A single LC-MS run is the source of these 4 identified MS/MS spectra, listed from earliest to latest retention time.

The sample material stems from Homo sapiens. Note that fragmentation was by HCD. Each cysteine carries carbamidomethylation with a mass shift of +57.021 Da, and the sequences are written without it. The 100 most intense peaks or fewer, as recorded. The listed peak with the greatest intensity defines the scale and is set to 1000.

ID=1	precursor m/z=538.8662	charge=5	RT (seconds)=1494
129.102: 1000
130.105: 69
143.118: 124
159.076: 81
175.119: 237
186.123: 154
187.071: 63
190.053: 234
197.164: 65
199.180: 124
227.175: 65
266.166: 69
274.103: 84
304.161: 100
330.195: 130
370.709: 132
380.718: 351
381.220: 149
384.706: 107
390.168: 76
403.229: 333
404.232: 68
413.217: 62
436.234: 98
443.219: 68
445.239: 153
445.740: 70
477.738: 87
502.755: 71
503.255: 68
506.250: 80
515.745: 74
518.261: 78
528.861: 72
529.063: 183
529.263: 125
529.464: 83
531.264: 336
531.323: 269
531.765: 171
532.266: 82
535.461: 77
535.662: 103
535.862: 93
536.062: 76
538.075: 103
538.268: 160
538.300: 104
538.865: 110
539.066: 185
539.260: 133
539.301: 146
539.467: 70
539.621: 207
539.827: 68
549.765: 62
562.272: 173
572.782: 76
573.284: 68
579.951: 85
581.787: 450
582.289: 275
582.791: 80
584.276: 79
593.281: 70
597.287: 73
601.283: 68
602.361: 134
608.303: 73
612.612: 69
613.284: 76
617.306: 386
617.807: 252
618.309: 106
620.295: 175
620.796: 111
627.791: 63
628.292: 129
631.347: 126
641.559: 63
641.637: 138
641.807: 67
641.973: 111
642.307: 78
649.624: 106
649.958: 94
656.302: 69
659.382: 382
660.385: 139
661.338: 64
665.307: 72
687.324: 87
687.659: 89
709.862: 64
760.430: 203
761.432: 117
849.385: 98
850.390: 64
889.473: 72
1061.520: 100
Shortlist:
  KLM[+15.9949]ELHGEGSSSGKATGDETGAKVER | very high
What each peak is:
int. TG 159.076
y(1) 175.119
int. GK 186.123
int. GE 187.071
y(4)++ 266.166
int. EGS 274.103
y(2) 304.161
y(6)++ 330.195
y(7)++ 380.718
y(7)++ M+1 381.220
b(6)++ 384.706
int. LM[+15.9949]E 390.168
y(3) 403.229
y(3) M+1 404.232
b(7)++ 413.217
y(8)-H2O++ 436.234
y(8)++ 445.239
y(8)++ M+1 445.740
b(8)++ 477.738
y(9)++ 502.755
int. LM[+15.9949]EL 503.255
b(9)++ 506.250
b(4) 518.261
y(10)++ 531.264
y(4) 531.323
y(10)++ M+1 531.765
y(10)++ M+2 532.266
prec-NH3^5 535.461
prec-NH3^5 M+1 535.662
prec-NH3^5 M+2 535.862
prec-NH3^5 M+3 536.062
prec^5 538.865
prec^5 M+1 539.066
b(10)++ 549.765
y(11)-H2O++ 572.782
y(11)-H2O++ M+1 573.284
y(11)++ 581.787
y(11)++ M+1 582.289
y(11)++ M+2 582.791
b(11)-H2O++ 584.276
b(11)++ 593.281
b(18)+++ 601.283
y(5) 602.361
y(12)-H2O++ 608.303
y(12)++ 617.306
y(12)++ M+1 617.807
y(12)++ M+2 618.309
b(12)-H2O++ 627.791
b(5) 631.347
y(20)+++ 641.637
y(20)+++ M+1 641.973
y(20)+++ M+2 642.307
b(13)-H2O++ 656.302
y(6) 659.382
y(6) M+1 660.385
b(13)++ 665.307
y(21)+++ 687.324
y(21)+++ M+1 687.659
y(14)++ 709.862
y(7) 760.430
b(7)-CH4SO 761.432
y(8) 889.473
y(10) 1061.520

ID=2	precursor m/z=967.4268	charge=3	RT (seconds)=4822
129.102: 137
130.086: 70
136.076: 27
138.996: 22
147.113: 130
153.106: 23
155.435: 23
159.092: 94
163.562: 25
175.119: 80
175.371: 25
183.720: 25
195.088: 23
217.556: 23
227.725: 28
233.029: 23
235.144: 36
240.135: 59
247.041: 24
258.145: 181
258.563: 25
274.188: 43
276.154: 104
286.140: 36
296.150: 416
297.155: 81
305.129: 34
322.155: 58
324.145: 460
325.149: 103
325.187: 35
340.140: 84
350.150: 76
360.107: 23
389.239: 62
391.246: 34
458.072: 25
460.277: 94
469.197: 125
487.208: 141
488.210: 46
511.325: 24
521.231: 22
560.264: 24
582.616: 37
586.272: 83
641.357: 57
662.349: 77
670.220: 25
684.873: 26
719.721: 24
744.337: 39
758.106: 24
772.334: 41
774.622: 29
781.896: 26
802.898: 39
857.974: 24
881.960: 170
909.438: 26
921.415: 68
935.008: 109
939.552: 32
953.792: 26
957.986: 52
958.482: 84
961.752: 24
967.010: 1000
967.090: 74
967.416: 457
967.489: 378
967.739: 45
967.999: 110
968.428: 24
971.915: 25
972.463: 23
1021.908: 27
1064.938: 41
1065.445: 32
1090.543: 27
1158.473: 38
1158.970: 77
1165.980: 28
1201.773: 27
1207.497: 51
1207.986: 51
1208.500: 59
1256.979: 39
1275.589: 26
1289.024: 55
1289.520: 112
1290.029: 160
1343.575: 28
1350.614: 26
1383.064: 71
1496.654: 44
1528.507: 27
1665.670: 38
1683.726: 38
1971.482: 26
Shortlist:
  HWYVGEGMEEGEFSEAREDMAALEK | high
What each peak is:
y(1)-H2O 129.102
y(1)-NH3 130.086
Y immonium 136.076
y(1) 147.113
W immonium 159.092
y(2)-H2O 258.145
y(2) 276.154
int. VGE 286.140
a(2) 296.150
a(2) M+1 297.155
b(5)++ 322.155
b(2) 324.145
b(2) M+1 325.149
int. WY 350.150
y(3) 389.239
y(4) 460.277
b(3)-H2O 469.197
b(3) 487.208
b(3) M+1 488.210
b(4) 586.272
y(6) 662.349
b(6) 772.334
prec-NH3+++ 961.752
prec+++ 967.416

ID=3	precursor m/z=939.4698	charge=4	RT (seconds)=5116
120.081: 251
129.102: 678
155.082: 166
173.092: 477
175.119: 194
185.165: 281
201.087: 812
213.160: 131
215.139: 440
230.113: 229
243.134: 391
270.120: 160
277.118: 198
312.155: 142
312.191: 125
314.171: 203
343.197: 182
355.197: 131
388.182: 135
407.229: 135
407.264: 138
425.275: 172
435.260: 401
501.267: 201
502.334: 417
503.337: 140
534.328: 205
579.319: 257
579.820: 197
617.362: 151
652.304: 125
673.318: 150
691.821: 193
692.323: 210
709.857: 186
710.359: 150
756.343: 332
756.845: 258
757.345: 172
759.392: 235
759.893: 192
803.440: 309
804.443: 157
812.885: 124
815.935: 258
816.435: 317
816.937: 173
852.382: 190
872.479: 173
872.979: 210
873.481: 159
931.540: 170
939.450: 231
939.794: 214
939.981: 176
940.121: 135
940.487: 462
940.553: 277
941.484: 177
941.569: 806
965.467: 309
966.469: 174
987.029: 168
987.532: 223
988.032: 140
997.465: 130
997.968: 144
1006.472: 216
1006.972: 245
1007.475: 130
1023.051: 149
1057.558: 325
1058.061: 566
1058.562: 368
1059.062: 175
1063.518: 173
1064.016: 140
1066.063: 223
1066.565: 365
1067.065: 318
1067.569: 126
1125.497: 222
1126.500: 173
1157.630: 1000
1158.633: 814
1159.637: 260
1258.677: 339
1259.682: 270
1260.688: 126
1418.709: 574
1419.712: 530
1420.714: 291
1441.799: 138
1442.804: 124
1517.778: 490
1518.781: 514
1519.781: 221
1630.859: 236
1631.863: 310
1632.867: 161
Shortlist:
  AELTGDHQLCKEEISATQIIVCTPEKWDIITR | high
What each peak is:
a(2) 173.092
y(1) 175.119
int. IV-CO 185.165
b(2) 201.087
int. IV 213.160
int. LT 215.139
int. TQ 230.113
int. EL 243.134
b(3) 314.171
int. TQI 343.197
int. PEK 355.197
int. SATQ 388.182
y(4) 502.334
y(4) M+1 503.337
y(9)++ 579.319
y(9)++ M+1 579.820
y(5) 617.362
b(12)++ 691.821
b(12)++ M+1 692.323
y(11)++ 709.857
y(11)++ M+1 710.359
b(13)++ 756.343
b(13)++ M+1 756.845
b(13)++ M+2 757.345
y(12)++ 759.392
y(12)++ M+1 759.893
y(6) 803.440
y(6) M+1 804.443
b(14)++ 812.885
y(13)++ 815.935
y(13)++ M+1 816.435
y(13)++ M+2 816.937
b(8) 852.382
y(14)++ 872.479
y(14)++ M+1 872.979
y(14)++ M+2 873.481
y(7) 931.540
b(9) 965.467
b(9) M+1 966.469
y(16)++ 987.029
y(16)++ M+1 987.532
y(16)++ M+2 988.032
b(18)-H2O++ 997.465
b(18)-H2O++ M+1 997.968
b(18)++ 1006.472
b(18)++ M+1 1006.972
b(18)++ M+2 1007.475
y(18)-NH3++ 1057.558
y(18)-NH3++ M+1 1058.061
y(18)-NH3++ M+2 1058.562
y(18)-NH3++ M+3 1059.062
y(18)++ 1066.063
y(18)++ M+1 1066.565
y(18)++ M+2 1067.065
y(18)++ M+3 1067.569
b(10) 1125.497
b(10) M+1 1126.500
y(9) 1157.630
y(9) M+1 1158.633
y(9) M+2 1159.637
y(10) 1258.677
y(10) M+1 1259.682
y(10) M+2 1260.688
y(11) 1418.709
y(11) M+1 1419.712
y(11) M+2 1420.714
y(12) 1517.778
y(12) M+1 1518.781
y(12) M+2 1519.781
y(13) 1630.859
y(13) M+1 1631.863
y(13) M+2 1632.867

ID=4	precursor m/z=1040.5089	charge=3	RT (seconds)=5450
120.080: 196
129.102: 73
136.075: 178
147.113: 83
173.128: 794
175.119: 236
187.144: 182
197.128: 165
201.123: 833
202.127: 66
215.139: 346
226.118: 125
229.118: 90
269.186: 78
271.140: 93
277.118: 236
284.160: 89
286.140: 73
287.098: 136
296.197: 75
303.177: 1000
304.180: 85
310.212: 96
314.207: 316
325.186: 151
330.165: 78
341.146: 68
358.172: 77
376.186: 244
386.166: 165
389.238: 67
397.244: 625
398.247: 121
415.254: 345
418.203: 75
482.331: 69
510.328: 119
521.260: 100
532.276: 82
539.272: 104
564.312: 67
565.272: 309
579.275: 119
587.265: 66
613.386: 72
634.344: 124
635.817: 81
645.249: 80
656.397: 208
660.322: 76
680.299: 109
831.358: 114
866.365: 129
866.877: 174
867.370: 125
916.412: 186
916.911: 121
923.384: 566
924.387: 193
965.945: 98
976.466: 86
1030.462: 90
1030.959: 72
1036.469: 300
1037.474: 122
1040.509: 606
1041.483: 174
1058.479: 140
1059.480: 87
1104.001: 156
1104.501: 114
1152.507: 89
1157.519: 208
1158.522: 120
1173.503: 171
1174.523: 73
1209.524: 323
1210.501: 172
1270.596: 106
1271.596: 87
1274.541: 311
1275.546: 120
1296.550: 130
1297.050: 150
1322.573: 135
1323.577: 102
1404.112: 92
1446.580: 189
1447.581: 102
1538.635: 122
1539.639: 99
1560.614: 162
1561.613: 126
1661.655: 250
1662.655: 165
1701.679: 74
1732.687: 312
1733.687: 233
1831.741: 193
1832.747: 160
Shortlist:
  SLLTIDNGVFEVVATNGDTHLGGEDFDQR | very high
What each peak is:
F immonium 120.080
a(2) 173.128
y(1) 175.119
int. LT-CO 187.144
int. LT-H2O 197.128
b(2) 201.123
b(2) M+1 202.127
int. LT 215.139
int. ID 229.118
int. NGV 271.140
int. FE 277.118
int. DNG 287.098
b(3)-H2O 296.197
y(2) 303.177
y(2) M+1 304.180
b(3) 314.207
int. TID 330.165
int. VFE-H2O 358.172
int. VFE 376.186
int. DNGV 386.166
b(4)-H2O 397.244
b(4)-H2O M+1 398.247
b(4) 415.254
y(3) 418.203
b(5)-H2O 510.328
y(4) 565.272
y(10)++ 587.265
y(5) 680.299
y(15)++ 831.358
y(7) 866.365
y(16)++ 866.877
y(7) M+1 867.370
y(17)++ 916.412
y(17)++ M+1 916.911
y(8) 923.384
y(8) M+1 924.387
y(18)++ 965.945
y(19)++ 1030.462
y(19)++ M+1 1030.959
y(9) 1036.469
y(9) M+1 1037.474
y(20)++ 1104.001
y(20)++ M+1 1104.501